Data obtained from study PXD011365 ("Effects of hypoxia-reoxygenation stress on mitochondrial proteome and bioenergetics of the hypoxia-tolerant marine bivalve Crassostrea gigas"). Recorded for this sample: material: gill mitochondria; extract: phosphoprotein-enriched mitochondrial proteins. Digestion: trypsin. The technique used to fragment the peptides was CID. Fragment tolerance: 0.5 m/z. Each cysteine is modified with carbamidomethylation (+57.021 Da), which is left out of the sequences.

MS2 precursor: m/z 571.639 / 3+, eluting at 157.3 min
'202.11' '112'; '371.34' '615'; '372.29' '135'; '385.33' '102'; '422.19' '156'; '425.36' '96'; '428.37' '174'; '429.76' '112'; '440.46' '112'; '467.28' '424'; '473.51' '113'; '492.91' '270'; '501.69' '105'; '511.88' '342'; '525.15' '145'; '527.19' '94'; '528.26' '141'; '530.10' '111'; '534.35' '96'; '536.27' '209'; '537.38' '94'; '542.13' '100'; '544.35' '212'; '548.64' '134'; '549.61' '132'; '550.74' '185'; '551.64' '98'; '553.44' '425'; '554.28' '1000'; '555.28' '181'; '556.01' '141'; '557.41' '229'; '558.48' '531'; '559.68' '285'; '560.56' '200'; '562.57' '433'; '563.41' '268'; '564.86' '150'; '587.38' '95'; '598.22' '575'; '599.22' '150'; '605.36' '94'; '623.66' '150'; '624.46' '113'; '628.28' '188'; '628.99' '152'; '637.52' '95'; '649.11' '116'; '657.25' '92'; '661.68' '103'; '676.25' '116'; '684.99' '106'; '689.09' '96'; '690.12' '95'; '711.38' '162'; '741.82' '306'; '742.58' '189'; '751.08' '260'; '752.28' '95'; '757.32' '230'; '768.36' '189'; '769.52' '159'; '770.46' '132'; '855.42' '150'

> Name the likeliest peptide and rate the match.
VLNIFSLASGLMYER [99%]

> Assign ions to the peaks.
* 428.37 = y(7)++
* 429.76 = b(8)++
* 467.28 = y(3)+
* 473.51 = b(9)++
* 558.48 = b(11)++
* 587.38 = b(5)+
* 598.22 = y(4)+
* 599.22 = y(4)+ iso1
* 637.52 = y(11)++
* 711.38 = y(5)+
* 751.08 = y(13)++
* 768.36 = y(6)+
* 855.42 = y(7)+

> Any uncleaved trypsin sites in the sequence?
It has none.

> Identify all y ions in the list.
y3, y4, y5, y6, y7, y11 and y13.

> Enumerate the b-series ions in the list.
b5, b8, b9 and b11.